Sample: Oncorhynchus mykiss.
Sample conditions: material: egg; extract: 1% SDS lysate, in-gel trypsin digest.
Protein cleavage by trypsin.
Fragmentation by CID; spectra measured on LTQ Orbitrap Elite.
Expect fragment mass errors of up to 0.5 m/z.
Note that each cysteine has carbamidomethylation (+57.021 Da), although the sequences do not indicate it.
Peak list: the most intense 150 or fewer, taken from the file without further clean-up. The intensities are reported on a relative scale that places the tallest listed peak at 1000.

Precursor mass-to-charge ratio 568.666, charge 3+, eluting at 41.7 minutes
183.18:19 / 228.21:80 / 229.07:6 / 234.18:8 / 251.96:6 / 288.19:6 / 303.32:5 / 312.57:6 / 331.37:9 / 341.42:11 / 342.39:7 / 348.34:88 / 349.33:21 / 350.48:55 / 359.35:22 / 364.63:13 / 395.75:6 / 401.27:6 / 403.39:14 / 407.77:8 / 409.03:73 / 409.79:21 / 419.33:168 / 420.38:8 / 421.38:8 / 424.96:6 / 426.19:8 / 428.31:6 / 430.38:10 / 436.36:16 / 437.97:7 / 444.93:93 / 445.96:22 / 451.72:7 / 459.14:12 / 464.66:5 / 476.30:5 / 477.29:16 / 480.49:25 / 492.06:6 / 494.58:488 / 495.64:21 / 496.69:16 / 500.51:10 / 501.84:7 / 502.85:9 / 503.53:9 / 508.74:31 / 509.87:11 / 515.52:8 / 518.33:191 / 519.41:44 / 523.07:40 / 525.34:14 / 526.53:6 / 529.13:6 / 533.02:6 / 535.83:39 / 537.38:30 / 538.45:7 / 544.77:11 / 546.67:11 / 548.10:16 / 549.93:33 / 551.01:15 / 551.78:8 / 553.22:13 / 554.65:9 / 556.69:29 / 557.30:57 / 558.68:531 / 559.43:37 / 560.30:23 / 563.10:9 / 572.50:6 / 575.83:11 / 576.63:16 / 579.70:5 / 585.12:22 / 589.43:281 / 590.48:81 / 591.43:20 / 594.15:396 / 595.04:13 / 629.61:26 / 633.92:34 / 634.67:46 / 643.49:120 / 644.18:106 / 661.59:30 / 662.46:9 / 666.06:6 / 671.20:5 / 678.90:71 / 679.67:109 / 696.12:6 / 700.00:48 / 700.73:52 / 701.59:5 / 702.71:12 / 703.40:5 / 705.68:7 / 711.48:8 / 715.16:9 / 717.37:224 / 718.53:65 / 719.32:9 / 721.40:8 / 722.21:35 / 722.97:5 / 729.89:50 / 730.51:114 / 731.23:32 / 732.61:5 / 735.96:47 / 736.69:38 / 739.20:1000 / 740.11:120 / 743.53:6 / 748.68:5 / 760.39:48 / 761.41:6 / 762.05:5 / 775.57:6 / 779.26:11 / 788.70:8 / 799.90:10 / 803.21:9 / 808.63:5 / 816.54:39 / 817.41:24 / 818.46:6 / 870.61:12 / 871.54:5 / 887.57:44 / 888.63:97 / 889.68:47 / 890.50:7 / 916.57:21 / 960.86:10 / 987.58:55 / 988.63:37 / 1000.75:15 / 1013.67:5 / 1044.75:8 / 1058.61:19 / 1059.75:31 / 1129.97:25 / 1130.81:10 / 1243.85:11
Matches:
1. VKPIHELAVQAVANSK: 99%
PTMs: none
Bonds covered: 10 of 15
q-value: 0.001
Neutral mass: 1702.976 Da
Annotation:
739.20 y14(2+)
558.68 b10(2+)
494.58 b9(2+)
594.15 b11(2+)
589.43 y6
717.37 y7
518.33 y5
419.33 y4
643.49 b12(2+)
888.63 b8
444.93 b8(2+)
348.34 y3
590.48 y6 isotope
228.21 b2
409.03 y8(2+)
678.90 b13(2+)
718.53 y7 isotope
987.58 b9
889.68 b8 isotope
735.96 b14(2+)
519.41 y5 isotope
887.57 y9
816.54 y8
988.63 b9 isotope
633.92 y12(2+)
359.35 y7(2+)
420.38 y4 isotope